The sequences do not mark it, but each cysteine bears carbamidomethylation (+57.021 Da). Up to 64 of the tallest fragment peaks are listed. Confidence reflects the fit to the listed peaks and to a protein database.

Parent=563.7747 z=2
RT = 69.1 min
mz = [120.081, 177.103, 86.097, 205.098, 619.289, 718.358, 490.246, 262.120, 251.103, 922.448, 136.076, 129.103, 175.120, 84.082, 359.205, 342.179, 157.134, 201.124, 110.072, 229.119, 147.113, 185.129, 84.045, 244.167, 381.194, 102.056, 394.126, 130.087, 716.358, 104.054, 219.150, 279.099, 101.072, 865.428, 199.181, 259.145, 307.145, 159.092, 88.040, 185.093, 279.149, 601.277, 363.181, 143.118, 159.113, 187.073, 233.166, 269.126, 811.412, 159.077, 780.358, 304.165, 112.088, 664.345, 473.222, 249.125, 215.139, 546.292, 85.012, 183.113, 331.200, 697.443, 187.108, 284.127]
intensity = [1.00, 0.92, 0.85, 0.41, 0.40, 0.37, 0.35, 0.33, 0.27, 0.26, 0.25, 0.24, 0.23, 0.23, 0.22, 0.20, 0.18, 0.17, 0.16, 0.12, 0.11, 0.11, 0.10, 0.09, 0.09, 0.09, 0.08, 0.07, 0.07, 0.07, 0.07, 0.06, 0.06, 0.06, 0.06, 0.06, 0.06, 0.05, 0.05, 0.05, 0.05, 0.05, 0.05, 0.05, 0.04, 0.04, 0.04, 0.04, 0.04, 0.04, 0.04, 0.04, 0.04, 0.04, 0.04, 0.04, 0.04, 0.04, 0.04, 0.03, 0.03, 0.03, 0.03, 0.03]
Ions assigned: 84.05 [imm. E-H2O]; 102.06 [imm. E]; 104.05 [imm. M]; 112.09 [imm. R-NH3]; 120.08 [imm. F]; 175.12 [y1]; 177.10 [a2]; 185.09 [internal PS]; 201.12 [internal VE-CO]; 205.10 [b2]; 229.12 [internal VE]; 262.12 [b3]; 304.17 [internal GFV]; 342.18 [y3-NH3]; 359.21 [y3]; 473.22 [y4-NH3]; 490.25 [y4]; 601.28 [y5-H2O]; 619.29 [y5]; 718.36 [y6]; 865.43 [y7]; 922.45 [y8]
First choice: GFGFVEMPSR, secure
Modifications: none
Precursor error: +6.3 ppm
Explained intensity: 58%
Cleavages seen: 7 of 9
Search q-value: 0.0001
Protein match: RNA binding protein (rdb1, Q1PYP7)
Location: 43-52
Residues the ladder does not order: G1-F2, P8-S9
Further peaks fit a co-eluting peptide: DYDIDSVVSM[Oxidation]TNSPK (3+), giving 147.11 [y1]; 244.17 [y2]; 279.10 [b2]; 331.20 [y3]; 394.13 [b3]; 546.29 [y5]; 780.36 [y7]

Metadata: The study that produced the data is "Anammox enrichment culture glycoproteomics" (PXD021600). Organisms in this study: Candidatus Kuenenia stuttgartensis and Candidatus Brocadia sapporoensis. Cleavage enzyme: trypsin. Measured on Q Exactive (HCD).